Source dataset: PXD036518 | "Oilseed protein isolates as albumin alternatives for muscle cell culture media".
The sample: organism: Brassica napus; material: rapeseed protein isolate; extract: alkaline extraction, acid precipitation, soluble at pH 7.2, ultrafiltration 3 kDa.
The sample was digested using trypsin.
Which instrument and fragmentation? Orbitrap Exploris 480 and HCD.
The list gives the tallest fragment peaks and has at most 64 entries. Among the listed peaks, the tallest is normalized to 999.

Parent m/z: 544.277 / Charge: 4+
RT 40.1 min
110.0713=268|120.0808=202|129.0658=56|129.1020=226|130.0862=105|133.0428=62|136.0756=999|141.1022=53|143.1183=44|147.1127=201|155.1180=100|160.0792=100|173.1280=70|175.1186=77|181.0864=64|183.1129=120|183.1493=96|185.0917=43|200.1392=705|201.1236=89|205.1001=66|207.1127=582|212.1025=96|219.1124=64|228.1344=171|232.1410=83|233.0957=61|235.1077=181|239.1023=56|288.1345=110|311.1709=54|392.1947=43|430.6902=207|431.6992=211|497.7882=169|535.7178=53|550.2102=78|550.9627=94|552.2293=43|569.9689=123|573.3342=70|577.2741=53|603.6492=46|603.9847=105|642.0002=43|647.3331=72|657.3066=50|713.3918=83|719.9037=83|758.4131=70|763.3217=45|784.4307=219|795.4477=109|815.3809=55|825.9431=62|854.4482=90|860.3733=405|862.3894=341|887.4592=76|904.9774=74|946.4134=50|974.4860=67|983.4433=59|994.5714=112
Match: AYMTGPDHGIHPLAN(-17.03)GGGKGLK - 35%
Precursor neutral mass: 2173.079 Da
Identified fragments: 147.1127 -> y1+ +K; 713.3918 -> y8+; 784.4307 -> y9+ +A; 994.5714 -> y11+ +PL; 497.7882 -> y11++; 719.9037 -> y15++; 825.9431 -> y17++ +PD; 550.9627 -> y17+++; 854.4482 -> y18++ +G; 569.9689 -> y18+++; 904.9774 -> y19++ +T; 603.6492 -> y19+++; 647.3331 -> y20+++ +M; 235.1077 -> b2+ +AY; 129.1020 -> y1-H2O+; 130.0862 -> y1-NH3+; 207.1127 -> a2+; 205.1001 -> internal-MT-CO; 233.0957 -> internal-MT; 657.3066 -> internal-PDHGIH; 110.0713 -> immonium H; 136.0756 -> immonium Y